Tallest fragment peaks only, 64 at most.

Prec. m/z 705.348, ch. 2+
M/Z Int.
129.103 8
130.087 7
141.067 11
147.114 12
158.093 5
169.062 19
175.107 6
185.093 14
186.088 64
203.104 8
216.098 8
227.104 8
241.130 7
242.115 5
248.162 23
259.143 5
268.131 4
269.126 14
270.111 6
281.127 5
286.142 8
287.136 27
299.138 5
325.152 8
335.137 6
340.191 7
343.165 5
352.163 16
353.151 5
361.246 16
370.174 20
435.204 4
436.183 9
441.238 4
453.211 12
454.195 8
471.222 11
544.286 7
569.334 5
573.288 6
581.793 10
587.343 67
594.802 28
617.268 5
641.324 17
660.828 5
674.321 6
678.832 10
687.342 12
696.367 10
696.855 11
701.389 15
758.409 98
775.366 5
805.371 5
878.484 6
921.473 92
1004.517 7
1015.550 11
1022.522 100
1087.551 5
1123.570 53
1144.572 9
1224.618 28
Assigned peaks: 147.11: y1+; 248.16: y2+; 361.25: y3+; 587.34: y5+; 701.39: y6+; 758.41: y7+; 921.47: y8+; 1022.52: y9+; 1123.57: y10+; 1224.62: y11+; 186.09: b2+; 287.14: b3+; 129.10: y1-H2O+; 130.09: y1-NH3+; 569.33: y5-H2O+; 1004.52: y9-H2O+; 660.83: y12-H2O++; 169.06: b2-NH3+; 269.13: b3-H2O+; 270.11: b3-NH3+; 370.17: b4-H2O+; 471.22: b5-H2O+; 158.09: a2+; 259.14: a3+; 175.11: internal-TT-CO; 185.09: internal-TT-H2O; 203.10: internal-TT; 216.10: internal-NT; 227.10: internal-PE; 335.14: internal-YGN; 340.19: internal-PEL; 436.18: internal-TYGN; 441.24: internal-PELT
Ranking:
1. ANTTTYGNPELTK [very likely, 90%]
Modifications: none | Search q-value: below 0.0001 | Species: Acididesulfobacillus acetoxydans | Measured neutral mass: 1408.681 Da | Order not fixed by the main ion series: A1-N2, P9-E10

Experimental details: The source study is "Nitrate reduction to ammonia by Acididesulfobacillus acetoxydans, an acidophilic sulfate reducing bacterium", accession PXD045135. Source species: Acididesulfobacillus acetoxydans. Sample conditions: strain: DSM 29876; material: cells; medium: anoxic basal medium with glycerol and yeast extract; time: mid-exponential phase; treatment: nitrate as electron acceptor (20 mM nitrate). Protease for the digest: trypsin. Setup: Orbitrap Exploris 480, HCD.